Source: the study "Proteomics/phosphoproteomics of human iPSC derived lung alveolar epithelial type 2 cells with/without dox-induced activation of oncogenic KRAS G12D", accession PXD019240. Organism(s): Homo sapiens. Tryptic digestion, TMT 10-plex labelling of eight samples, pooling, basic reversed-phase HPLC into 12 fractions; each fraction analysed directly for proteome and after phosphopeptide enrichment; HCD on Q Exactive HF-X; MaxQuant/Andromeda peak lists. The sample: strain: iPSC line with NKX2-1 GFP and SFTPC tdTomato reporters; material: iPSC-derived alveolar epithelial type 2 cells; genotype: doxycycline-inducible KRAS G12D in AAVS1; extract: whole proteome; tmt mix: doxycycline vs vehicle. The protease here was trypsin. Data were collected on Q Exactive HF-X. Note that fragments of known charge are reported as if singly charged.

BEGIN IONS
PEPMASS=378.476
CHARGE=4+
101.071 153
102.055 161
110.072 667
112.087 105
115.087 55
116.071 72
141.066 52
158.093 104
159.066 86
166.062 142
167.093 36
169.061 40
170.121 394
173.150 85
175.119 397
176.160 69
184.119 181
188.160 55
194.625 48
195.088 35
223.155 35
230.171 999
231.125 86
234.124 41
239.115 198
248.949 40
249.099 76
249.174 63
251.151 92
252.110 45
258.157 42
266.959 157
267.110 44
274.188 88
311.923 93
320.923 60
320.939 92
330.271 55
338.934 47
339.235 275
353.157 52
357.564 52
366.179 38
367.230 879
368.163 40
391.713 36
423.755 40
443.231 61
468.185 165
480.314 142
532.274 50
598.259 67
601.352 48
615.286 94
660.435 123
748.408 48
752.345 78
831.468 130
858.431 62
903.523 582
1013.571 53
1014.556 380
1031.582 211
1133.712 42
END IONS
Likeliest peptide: (+229.16)-HLQGGEK(+229.16)QR
Probability correct: 99%
Modifications: a TMT 6/10/11-plex tag on the N-terminus and a TMT 6/10/11-plex tag on K7
Matched intensity: 61%
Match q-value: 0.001
From protein: Cell cycle and apoptosis regulator protein 2 (CCAR2, Q8N163)
Protein positions: 48-56
Taxon: Homo sapiens
Order not fixed by the main ion series: G5-E6, K7-Q8
Fragment ions: 101.071 is imm Q, 102.055 is imm E, 110.072 is imm H, 112.087 is imm R-NH3, 158.093 is y1-NH3, 175.119 is y1, 184.119 is b1^2, 230.171 is whole tag, 339.235 is a1, 367.230 is b1, 423.755 is y5^2, 480.314 is b2, 601.352 is GGEK(+229.16) internal, 660.435 is y3, 903.523 is y6, 1013.571 is y7-H2O, 1014.556 is y7-NH3, 1031.582 is y7